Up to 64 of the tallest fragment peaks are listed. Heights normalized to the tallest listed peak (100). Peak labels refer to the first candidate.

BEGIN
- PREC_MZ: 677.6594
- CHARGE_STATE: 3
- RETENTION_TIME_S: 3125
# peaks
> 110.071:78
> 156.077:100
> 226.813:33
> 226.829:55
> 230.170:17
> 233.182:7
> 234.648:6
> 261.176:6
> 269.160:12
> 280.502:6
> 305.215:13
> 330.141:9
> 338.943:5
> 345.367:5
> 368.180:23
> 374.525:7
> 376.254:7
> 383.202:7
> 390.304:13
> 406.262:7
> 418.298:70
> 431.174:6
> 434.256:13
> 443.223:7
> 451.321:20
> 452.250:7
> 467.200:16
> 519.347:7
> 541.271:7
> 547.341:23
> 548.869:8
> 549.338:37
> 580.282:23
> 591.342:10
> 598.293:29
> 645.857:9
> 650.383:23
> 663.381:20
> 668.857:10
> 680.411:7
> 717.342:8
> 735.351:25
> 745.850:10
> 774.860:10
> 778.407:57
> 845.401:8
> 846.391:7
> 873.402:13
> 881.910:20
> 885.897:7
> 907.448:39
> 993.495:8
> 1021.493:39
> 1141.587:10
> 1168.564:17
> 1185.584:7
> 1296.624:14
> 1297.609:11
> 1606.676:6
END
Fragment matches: 110.071 -> Imm-H, 156.077 -> y1, 269.160 -> y2, 305.215 -> intact tag, 330.141 -> int. GGTN, 368.180 -> y7²⁺, 383.202 -> y3, 390.304 -> a1, 418.298 -> b1, 541.271 -> y5, 549.338 -> b2, 580.282 -> y6-H2O, 598.293 -> y6, 663.381 -> b3, 717.342 -> b9²⁺, 735.351 -> y7, 745.850 -> b10²⁺, 778.407 -> b4, 845.401 -> y8-H2O, 846.391 -> y8-NH3, 873.402 -> b13-NH3²⁺, 881.910 -> b13²⁺, 907.448 -> b5, 993.495 -> a6, 1021.493 -> b6, 1168.564 -> b7, 1296.624 -> b8
Ranking:
1. [+304.2071]-IMNDENFQHGGTNIH	confident, 99%
Monoisotopic mass: 2029.9601 Da; Intensity explained: 65%; Bonds covered: 13 of 14; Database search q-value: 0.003; Precursor neutral mass: 2029.956 Da; Order not shown by the fragments: G11-T12

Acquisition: The protein sample was treated with trypsin for digestion. Mass spectrometer: Orbitrap Fusion Lumos.